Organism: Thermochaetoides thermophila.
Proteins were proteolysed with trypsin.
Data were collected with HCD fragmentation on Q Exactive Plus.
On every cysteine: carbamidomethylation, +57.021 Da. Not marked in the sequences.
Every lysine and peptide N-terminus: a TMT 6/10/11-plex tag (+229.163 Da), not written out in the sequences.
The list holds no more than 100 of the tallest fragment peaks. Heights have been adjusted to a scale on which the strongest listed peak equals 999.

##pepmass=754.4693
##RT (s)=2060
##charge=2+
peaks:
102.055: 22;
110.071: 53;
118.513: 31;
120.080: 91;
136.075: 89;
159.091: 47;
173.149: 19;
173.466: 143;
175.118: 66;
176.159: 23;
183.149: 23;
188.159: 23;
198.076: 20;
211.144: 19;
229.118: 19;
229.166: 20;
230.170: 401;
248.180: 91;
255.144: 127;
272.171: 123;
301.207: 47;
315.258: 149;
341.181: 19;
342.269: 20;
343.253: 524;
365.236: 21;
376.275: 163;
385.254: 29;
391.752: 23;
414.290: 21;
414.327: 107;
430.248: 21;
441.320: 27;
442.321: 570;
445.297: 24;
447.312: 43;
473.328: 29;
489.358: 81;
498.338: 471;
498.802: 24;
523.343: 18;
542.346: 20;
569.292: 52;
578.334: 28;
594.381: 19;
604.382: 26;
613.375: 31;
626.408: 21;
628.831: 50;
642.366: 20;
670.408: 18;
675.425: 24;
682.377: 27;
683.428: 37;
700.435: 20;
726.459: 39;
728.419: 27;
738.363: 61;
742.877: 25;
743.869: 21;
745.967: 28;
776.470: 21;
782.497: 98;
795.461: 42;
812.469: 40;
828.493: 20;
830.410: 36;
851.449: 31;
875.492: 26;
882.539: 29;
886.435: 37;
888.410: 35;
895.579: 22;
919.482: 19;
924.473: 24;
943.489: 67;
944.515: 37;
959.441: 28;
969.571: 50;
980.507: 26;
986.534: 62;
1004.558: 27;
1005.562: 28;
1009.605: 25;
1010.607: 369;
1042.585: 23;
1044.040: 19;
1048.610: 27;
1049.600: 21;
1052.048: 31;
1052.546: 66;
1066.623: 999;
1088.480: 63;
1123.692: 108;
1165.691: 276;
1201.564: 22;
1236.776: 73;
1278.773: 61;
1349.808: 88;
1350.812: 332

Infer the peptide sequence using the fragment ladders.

The 2+ precursor ion, m/z 754.4693, has neutral mass 1506.924 Da.

With water plus a proton (19.018) as the starting point, the y ladder from the C-terminus reads:
y1 175.118: +156.100 = R
y2 272.171: +97.053 = P
y3 385.254: +113.083 = L/I
y4 498.338: +113.084 = L/I
y? 882.539: +384.201 = residues left unassigned
y? 969.571: +87.032 = S
y? 1066.623: +97.052 = P
y? 1165.691: +99.068 = V
Last y ion to MH+: 342.24 = L/I with the terminal +229.16

b series (read from the N-terminus; start 1.007, a proton):
b1 343.253: +342.246 = L/I with the terminal +229.16
b2 442.321: +99.068 = V
b4 626.408: +184.087 = a gap that could be P + S
b5 683.428: +57.020 = G
b6 782.497: +99.069 = V
b7 895.579: +113.082 = L/I
b8 1010.607: +115.028 = D
b9 1123.692: +113.085 = L/I
b10 1236.776: +113.084 = L/I
From the end of the b ladder to the whole peptide (MH+, less water): 253.14 = a gap that could be P + R

The peptide comes out as LVPSGVLDLIPR, calculated mass 1506.934 Da. Telling L from I takes more than these masses.

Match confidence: 99%
Annotation: 175.118 y1 +R; 272.171 y2 +P; 385.254 y3 +I; 498.338 y4 +L; 882.539 y8; 969.571 y9 +S; 1066.623 y10 +P; 1165.691 y11 +V; 343.253 b1 +L; 442.321 b2 +V; 626.408 b4 +PS; 683.428 b5 +G; 782.497 b6 +V; 895.579 b7 +L; 1010.607 b8 +D; 1123.692 b9 +L; 1236.776 b10 +I; 255.144 y2-NH3; 1048.610 y10-H2O; 1049.600 y10-NH3; 315.258 a1; 414.327 a2; 745.967 precursor-NH3++; 183.149 internal IP-CO; 211.144 internal IP; 229.118 internal LD; 341.181 internal VPSG; 569.292 internal PSGVLD; 230.170 cleaved tag